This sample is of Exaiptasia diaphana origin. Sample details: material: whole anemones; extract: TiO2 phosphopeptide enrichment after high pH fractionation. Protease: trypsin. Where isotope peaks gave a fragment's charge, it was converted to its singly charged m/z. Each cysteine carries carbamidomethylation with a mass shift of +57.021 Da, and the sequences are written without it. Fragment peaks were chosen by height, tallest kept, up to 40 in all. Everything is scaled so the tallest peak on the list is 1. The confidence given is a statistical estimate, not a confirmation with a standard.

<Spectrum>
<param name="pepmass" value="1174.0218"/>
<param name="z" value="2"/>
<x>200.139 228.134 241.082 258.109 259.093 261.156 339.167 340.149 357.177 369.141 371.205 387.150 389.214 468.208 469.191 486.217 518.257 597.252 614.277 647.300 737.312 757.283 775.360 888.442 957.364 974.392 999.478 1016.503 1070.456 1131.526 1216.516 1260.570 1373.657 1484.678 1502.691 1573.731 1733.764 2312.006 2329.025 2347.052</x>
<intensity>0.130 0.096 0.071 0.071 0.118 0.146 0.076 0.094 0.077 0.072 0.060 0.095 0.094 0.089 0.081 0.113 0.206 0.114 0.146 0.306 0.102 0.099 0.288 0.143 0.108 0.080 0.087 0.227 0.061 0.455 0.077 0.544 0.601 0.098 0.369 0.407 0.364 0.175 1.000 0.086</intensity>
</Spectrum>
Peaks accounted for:
200.139 → a2
228.134 → b2
241.082 → int. EE-H2O
258.109 → int. EQ
259.093 → int. EE
261.156 → y2
339.167 → b3-H2O
340.149 → b3-NH3
357.177 → b3
369.141 → int. EEQ-H2O
371.205 → y3-H2O
387.150 → int. EEQ
389.214 → y3
468.208 → b4-H2O
469.191 → b4-NH3
486.217 → b4
518.257 → y4
597.252 → b5-NH3
614.277 → b5
647.300 → y5
757.283 → b6-NH3
775.360 → y6
888.442 → y7
957.364 → b8-NH3
974.392 → b8
999.478 → y8-NH3
1016.503 → y8
1131.526 → y9
1216.516 → b10
1260.570 → y10
1373.657 → y11
1484.678 → y12-H2O
1502.691 → y12
1573.731 → y13
1733.764 → y14
Peptide call: QVEEQCAELEDQLQEEQNK, 99%
Chemical formula: C94H151N27O41S | Matched intensity: 81% | Backbone bonds with an ion: 16 of 18 | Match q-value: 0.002 | Observed mass: 2346.029 Da